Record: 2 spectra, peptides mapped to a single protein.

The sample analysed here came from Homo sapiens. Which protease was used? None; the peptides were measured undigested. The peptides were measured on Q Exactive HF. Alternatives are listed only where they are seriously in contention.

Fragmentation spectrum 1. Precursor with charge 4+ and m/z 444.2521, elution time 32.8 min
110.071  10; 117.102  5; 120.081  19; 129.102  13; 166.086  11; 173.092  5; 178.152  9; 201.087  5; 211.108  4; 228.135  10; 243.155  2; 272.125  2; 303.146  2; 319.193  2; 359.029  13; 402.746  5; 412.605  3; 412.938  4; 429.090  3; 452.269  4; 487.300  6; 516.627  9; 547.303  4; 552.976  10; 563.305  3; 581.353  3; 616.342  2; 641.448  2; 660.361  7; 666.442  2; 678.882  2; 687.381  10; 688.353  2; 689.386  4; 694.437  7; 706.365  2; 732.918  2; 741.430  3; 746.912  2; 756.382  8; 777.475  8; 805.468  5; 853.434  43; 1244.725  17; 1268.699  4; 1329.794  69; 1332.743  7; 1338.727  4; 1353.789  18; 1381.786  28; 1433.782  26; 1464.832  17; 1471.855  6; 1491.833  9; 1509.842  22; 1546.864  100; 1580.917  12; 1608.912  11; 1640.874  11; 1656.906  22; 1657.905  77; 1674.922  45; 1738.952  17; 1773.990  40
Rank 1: VQLKRQPAPPREAHF
ID confidence: 0.99
Peak identities: {"166.086": "y(1)", "303.146": "y(2)", "756.382": "y(6)", "853.434": "y(7)", "1433.782": "y(12)", "1546.864": "y(13)", "1674.922": "y(14)", "228.135": "b(2)", "1471.855": "b(13)", "1608.912": "b(14)", "1656.906": "y(14)-H2O", "1657.905": "y(14)-NH3", "211.108": "b(2)-NH3", "1580.917": "a(14)", "1773.990": "prec", "173.092": "EA-CO internal", "201.087": "EA internal", "688.353": "PPREAH internal", "110.071": "immonium H", "120.081": "immonium F"}

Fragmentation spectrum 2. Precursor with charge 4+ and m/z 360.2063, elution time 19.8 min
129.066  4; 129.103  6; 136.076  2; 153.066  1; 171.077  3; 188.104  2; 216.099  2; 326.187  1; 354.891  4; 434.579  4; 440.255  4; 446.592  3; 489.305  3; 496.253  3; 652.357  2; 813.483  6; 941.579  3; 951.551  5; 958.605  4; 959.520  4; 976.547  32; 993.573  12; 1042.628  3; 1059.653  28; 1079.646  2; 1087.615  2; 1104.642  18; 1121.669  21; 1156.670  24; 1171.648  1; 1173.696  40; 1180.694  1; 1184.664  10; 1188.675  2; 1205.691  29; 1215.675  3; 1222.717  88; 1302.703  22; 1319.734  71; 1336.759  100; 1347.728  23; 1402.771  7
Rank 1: TNTKGKRRGTRY
ID confidence: 0.99
Peak identities: {"496.253": "y(4)", "652.357": "y(5)", "993.573": "y(8)", "1121.669": "y(9)", "1222.717": "y(10)", "1336.759": "y(11)", "216.099": "b(2)", "976.547": "y(8)-NH3", "1104.642": "y(9)-NH3", "1205.691": "y(10)-NH3", "1319.734": "y(11)-NH3", "188.104": "a(2)", "136.076": "immonium Y"}

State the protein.
Large ribosomal subunit protein eL21 (RPL21, P46778).

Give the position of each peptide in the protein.
TNTKGKRRGTRY (2-13), VQLKRQPAPPREAHF (126-140).

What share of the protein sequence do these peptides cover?
Residues covered: 27; residues in the protein: 160; coverage: 17%.